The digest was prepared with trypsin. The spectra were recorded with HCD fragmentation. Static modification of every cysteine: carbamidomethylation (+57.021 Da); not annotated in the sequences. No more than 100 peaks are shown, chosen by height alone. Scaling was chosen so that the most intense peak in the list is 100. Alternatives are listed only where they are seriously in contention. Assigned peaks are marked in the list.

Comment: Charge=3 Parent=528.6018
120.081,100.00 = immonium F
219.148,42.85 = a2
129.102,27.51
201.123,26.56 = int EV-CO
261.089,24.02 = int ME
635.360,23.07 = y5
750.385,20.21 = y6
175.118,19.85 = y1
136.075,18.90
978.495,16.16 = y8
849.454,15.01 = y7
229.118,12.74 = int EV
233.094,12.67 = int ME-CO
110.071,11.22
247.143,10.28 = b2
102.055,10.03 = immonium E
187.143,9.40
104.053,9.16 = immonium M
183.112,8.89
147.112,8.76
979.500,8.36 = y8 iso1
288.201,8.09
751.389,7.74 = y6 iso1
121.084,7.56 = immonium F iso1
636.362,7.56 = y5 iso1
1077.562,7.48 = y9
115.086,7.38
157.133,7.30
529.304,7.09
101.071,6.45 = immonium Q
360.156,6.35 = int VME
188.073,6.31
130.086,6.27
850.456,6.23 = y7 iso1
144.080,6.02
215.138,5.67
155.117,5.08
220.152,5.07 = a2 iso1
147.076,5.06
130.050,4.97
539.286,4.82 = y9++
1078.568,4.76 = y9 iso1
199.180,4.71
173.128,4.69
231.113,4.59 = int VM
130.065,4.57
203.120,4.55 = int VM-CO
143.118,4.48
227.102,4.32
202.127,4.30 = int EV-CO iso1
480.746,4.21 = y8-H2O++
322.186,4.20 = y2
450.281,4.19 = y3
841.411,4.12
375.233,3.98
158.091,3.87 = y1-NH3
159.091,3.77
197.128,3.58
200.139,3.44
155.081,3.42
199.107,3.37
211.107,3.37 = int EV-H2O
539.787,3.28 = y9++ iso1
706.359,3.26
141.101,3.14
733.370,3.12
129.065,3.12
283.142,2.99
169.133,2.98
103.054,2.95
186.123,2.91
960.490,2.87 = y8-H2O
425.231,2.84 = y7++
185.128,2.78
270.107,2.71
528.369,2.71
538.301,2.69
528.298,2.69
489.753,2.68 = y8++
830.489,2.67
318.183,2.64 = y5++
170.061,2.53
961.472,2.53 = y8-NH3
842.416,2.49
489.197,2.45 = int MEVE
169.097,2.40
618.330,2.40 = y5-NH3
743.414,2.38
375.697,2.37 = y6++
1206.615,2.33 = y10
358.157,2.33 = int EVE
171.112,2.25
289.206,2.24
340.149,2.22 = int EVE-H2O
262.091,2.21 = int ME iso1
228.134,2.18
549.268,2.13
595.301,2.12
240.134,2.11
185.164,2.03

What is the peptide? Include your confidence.
FVMEVEVDGQKFR
Match probability: 0.99

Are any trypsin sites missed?
1, namely after K11.

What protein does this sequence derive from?
Spermatid perinuclear RNA-binding protein (STRBP, Q96SI9), residues 541 to 553.